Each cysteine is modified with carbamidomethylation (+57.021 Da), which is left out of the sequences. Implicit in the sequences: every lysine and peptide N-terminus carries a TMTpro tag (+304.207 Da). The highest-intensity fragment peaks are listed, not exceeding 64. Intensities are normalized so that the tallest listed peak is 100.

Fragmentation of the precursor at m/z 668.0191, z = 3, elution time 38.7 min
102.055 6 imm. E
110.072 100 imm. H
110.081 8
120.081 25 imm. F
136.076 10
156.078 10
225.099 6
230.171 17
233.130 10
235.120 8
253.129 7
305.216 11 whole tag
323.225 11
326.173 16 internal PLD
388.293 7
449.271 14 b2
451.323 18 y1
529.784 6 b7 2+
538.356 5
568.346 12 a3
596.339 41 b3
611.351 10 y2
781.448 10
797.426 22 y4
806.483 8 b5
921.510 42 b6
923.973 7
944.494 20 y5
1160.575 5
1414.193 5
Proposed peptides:
1. GSFPLDHFGECK, secure, 99%
Modified residues: only the fixed ones
Formula: C78[13C]14H138N18[15N]4O25S
Calculated mass: 2001.0275 Da
Bonds covered: 8 of 11
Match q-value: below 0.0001
Neutral mass: 2001.035 Da
Order not shown by the fragments: G1-S2, P4-L5, G9-E10

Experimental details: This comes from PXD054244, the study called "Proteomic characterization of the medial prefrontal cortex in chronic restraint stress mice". Species: Mus musculus. Sample conditions: material: medial prefrontal cortex. Enzymatic digestion was performed using trypsin. Analysis was carried out on Orbitrap Fusion Lumos.